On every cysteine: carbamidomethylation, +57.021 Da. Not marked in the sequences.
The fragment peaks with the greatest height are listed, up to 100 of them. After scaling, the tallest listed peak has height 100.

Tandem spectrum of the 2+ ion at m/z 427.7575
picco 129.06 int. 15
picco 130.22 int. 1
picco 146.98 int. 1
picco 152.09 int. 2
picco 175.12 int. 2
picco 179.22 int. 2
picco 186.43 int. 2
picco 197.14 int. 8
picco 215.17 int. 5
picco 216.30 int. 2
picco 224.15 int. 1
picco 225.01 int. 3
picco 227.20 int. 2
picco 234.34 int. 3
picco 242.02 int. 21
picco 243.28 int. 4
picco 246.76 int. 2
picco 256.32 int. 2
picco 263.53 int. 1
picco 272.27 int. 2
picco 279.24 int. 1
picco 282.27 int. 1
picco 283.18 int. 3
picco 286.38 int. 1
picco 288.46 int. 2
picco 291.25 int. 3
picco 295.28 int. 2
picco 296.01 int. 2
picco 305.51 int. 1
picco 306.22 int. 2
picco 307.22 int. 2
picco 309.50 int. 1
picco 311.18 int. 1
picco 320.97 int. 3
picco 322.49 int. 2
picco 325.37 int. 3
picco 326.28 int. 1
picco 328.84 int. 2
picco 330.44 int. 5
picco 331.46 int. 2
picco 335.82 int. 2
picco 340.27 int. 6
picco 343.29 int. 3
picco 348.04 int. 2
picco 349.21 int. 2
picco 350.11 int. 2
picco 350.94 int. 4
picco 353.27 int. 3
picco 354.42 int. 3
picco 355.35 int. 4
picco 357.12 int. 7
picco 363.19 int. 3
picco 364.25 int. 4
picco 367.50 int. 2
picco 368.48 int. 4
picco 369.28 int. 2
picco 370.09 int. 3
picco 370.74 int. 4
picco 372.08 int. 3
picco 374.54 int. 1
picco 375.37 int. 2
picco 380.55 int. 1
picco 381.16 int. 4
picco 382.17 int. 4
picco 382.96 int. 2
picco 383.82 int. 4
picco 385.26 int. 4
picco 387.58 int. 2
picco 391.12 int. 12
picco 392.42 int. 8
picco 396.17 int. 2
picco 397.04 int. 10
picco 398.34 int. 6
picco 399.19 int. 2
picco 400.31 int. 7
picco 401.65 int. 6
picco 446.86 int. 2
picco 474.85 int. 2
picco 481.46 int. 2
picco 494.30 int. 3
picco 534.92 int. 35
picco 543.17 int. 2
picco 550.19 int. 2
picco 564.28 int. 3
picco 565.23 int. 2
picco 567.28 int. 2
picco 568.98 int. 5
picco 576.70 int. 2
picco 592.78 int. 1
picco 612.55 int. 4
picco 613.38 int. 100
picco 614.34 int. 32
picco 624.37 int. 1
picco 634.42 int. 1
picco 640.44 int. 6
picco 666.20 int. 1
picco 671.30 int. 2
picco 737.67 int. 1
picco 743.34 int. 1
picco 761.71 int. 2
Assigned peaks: 175.12 is y1 +R, 385.26 is y3 +PL, 613.38 is y5 +DI, 392.42 is y6²⁺ +K[+42.0106], 242.02 is b2 +AK[+42.0106], 357.12 is b3 +D, 225.01 is b2-NH3, 614.34 is y5+i
Matches:
- AK[+42.0106]DIPLR (90%)
- [+42.0106]-AKDIPLR (5%)
Formula: C38H67N11O11 | Calculated mass: 853.5022 Da | Explained intensity: 37% | Order not fixed by the main ion series: P5-L6

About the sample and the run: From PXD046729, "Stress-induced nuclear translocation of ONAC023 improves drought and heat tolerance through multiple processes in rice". The material is from Oryza sativa. Seedlings crosslinked with EGS and formaldehyde, proteins extracted and immunoprecipitated with anti-FLAG magnetic beads, eluted, briefly run on SDS-PAGE, in-gel trypsin digestion; LC-MS/MS on Orbitrap Velos Pro. Sample details: strain: Zhonghua 11 (japonica); material: seedlings; extract: anti-FLAG immunoprecipitation, in-gel trypsin digest. Mass spectrometer: LTQ Orbitrap Velos. Fragments were measured at unit resolution, so match them within 0.5 m/z.